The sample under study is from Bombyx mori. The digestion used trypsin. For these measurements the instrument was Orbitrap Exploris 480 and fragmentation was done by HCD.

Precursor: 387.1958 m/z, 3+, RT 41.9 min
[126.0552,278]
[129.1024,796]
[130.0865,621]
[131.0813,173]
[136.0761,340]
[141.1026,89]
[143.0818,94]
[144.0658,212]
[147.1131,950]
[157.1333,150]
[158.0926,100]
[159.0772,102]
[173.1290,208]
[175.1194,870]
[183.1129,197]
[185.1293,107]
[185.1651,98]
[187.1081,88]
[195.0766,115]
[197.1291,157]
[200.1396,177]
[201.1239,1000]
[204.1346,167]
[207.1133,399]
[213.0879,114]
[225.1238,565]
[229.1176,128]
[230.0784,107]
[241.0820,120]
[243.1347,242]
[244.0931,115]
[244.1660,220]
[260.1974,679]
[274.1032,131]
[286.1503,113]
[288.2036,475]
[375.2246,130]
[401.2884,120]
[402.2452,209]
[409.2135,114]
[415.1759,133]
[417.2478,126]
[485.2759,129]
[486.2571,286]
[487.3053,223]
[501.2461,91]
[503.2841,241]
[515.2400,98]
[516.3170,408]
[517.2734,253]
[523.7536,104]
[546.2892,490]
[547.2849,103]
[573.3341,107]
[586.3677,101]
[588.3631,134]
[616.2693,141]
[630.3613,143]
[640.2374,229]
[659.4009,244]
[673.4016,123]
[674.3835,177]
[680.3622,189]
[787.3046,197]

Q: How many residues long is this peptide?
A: 10 residues long.

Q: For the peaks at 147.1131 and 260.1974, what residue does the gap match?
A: The step is 113.0843; leucine or isoleucine (L/I) has residue mass 113.0841 and matches it.

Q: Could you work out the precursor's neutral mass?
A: Take the m/z, subtract 1.00728, multiply what remains by 3, and you get 1158.566 Da.

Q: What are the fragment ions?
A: 129.1024: y1-H2O, 130.0865: y1-NH3, 147.1131: y1, 200.1396: a2, 204.1346: y3++, 260.1974: y2, 409.2135: y7++, 515.2400: y9-NH3++, 523.7536: y9++, 680.3622: y6

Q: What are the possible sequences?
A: INDHSDAFIK
Chance of being right: 0.99